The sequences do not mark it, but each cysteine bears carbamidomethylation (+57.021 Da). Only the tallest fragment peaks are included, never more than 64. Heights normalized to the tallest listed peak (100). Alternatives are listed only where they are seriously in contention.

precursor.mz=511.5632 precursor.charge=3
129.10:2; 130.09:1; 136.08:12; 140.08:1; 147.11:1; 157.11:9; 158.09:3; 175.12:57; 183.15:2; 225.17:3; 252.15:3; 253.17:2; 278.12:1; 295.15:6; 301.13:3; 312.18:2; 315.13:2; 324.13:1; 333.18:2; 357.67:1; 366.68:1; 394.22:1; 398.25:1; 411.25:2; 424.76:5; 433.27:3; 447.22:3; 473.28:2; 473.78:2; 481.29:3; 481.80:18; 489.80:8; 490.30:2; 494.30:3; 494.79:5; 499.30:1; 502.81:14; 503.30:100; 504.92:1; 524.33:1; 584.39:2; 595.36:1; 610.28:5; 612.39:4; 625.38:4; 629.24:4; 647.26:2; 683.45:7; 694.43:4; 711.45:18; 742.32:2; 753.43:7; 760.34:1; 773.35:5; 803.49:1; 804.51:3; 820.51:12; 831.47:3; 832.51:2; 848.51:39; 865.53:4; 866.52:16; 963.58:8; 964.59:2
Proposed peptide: EGHHGEIYYNGEK
Match confidence: 90%
Molecular formula: C67H93N19O23 | Theoretical neutral mass: 1531.6692 Da | Intensity explained: 9% | Backbone bonds with an ion: 7 of 12 | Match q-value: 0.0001 | Observed mass: 1531.668 Da | Order not shown by the fragments: E1-H3, H4-E6, G11-E12
What each peak is: 147.11 y1 | 333.18 y3 | 447.22 y4 | 610.28 y5 | 773.35 y6 | 324.13 b3 | 647.26 b6 | 760.34 b7 | 129.10 y1-H2O | 130.09 y1-NH3 | 629.24 b6-H2O | 315.13 b6-H2O++ | 136.08 imm Y
Probable second peptide in the scan: RLQTIVHR (2+, m/z 511.81): 175.12 y1 | 312.18 y2 | 398.25 b3 | 411.25 y3 | 499.30 b4 | 524.33 y4 | 612.39 b5 | 625.38 y5 | 711.45 b6 | 753.43 y6 | 848.51 b7 | 866.52 y7

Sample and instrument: Recorded for this sample: organism: Metallosphaera javensis; material: whole cells; treatment: none (host monoculture). Proteolysis was carried out with trypsin. Acquisition: HCD on Orbitrap Exploris 480.